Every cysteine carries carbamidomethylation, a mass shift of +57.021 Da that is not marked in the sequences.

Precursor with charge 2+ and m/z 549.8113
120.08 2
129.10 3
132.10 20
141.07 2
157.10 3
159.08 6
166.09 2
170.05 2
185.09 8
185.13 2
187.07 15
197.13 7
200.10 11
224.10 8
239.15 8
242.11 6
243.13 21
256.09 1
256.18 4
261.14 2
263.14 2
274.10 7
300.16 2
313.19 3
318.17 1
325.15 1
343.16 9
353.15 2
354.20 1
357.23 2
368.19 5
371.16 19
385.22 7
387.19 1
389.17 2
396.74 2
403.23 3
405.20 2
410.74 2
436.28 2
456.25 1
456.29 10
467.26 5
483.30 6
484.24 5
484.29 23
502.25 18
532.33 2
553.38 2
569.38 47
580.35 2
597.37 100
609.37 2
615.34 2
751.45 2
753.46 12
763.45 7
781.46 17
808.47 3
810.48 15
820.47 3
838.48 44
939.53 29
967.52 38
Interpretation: VREVLPSGEL, 99%
Formula: C48H83N13O16 | Theoretical neutral mass: 1097.6081 Da | Intensity explained: 87% | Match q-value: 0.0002
Fragment ions: y1 (132.10) | y2 (261.14) | y3 (318.17) | y4 (405.20) | y5 (502.25) | y6 (615.34) | b2 (256.18) | b3 (385.22) | b4 (484.29) | b5 (597.37) | b7 (781.46) | b8 (838.48) | b9 (967.52) | y2-H2O (243.13) | y3-H2O (300.16) | y4-H2O (387.19) | y5-H2O (484.24) | b2-NH3 (239.15) | b3-NH3 (368.19) | b4-NH3 (467.26) | b5-NH3 (580.35) | b7-H2O (763.45) | b8-H2O (820.47) | b8-H2O^2 (410.74) | a3 (357.23) | a4 (456.29) | a5 (569.38) | a7 (753.46) | a8 (810.48) | a9 (939.53) | internal PS-CO (157.10) | internal GE-CO (159.08) | internal PS (185.09) | internal GE (187.07) | internal PSG-H2O (224.10) | internal PSG (242.11) | internal SGE-H2O (256.09) | internal SGE (274.10) | internal PSGE (371.16)

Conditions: The specimen is from Caenorhabditis elegans. Sample details: strain: syp-4::ha(ie29); gfp::cosa-1(meIs8); genotype: HA-tagged SYP-4, GFP-tagged COSA-1; material: meiotic nuclei from germline; time: young adult (48 hours after L1); medium: peptone-enriched nematode growth medium with E. coli OP50; treatment: bait: anti-HA antibody (SYP-4::HA); extract: anti-HA immunoprecipitation, in-gel digestion. Digestion of the proteins employed chymotrypsin.